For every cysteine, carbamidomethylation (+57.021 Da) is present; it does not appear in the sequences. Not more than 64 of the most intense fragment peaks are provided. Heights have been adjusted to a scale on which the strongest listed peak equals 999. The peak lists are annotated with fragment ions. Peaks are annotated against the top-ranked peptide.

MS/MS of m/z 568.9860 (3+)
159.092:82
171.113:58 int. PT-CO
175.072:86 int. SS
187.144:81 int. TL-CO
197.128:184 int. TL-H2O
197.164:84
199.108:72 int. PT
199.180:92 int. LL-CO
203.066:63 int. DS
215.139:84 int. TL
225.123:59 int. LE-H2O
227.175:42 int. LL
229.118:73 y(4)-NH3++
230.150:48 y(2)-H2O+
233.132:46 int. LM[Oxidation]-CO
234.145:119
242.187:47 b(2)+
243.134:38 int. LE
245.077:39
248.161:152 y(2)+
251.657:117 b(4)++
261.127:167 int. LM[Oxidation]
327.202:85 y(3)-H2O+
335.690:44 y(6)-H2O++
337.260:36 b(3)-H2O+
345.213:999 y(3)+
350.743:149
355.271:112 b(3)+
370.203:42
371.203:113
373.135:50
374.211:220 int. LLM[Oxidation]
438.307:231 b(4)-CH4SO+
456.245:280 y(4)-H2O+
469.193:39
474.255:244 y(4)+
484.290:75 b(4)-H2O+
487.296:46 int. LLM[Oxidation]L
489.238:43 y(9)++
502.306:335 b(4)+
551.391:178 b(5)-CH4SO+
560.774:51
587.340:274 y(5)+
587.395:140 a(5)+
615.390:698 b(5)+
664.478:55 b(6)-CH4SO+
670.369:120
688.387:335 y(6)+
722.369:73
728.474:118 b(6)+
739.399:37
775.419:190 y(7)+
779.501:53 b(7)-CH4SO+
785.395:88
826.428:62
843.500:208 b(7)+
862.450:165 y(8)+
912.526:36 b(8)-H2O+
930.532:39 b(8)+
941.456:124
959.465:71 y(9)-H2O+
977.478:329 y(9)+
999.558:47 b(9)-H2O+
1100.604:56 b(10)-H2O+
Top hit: KLLM[Oxidation]LIDSSTLEPTK 0.99
Mods: oxidation on M4; Molecular formula: C75H133N17O25S; Calculated monoisotopic mass: 1703.9379 Da; Precursor error: -1.0 ppm; Explained intensity: 85%; Cleavages seen: 12 of 14; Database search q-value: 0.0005; Residues the ladder does not order: K1-L2, T14-K15

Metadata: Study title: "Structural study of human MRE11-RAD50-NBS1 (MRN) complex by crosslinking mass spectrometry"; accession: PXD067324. The material is from Homo sapiens. Sample conditions: material: purified recombinant MRN complex with ATM and DNA; strain: Expi293F (expression host); treatment: BS3 crosslinking with 80 bp dsDNA, ATP and ATM; extract: in-gel trypsin digest. Proteins were proteolysed with trypsin. MS/MS acquired on Orbitrap Exploris 480. Charge deconvolution was applied to those fragments whose charge was readable.